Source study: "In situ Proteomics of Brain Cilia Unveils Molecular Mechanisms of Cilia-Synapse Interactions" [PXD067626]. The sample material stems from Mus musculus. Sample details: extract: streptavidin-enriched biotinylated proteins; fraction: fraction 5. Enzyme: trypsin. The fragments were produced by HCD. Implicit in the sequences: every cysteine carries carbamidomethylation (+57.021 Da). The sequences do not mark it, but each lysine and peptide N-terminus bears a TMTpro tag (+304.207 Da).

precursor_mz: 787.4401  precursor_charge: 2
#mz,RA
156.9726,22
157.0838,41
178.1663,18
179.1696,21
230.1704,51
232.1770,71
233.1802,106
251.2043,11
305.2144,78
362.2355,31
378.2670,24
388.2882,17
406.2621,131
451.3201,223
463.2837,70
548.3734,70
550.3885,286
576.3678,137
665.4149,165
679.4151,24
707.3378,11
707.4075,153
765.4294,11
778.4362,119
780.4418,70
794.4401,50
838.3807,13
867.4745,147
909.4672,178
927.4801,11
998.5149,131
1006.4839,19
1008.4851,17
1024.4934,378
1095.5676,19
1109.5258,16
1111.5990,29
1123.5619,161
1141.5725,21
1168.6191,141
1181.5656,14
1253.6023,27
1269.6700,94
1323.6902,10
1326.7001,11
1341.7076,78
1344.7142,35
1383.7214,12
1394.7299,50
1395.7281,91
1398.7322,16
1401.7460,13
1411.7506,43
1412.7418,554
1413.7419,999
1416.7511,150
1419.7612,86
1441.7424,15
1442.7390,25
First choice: TGLMSDDVK (high)
Mods: only the fixed ones
Explained intensity: 50%
Bond coverage: 8 of 8
Source protein: HECT-type E3 ubiquitin transferase (Herc1, E9PZP8)
Protein's organism: Mus musculus
Measured neutral mass: 1572.866 Da
Order not shown by the fragments: none
Fragment assignments: 305.2144 is cleaved tag, 378.2670 is a1, 406.2621 is b1, 451.3201 is y1, 463.2837 is b2, 548.3734 is a3, 550.3885 is y2, 576.3678 is b3, 665.4149 is y3, 679.4151 is a4, 707.4075 is b4, 778.4362 is p-H2O++, 780.4418 is y4, 794.4401 is b5, 867.4745 is y5, 909.4672 is b6, 998.5149 is y6, 1006.4839 is b7-H2O, 1024.4934 is b7, 1095.5676 is a8, 1111.5990 is y7, 1123.5619 is b8, 1168.6191 is y8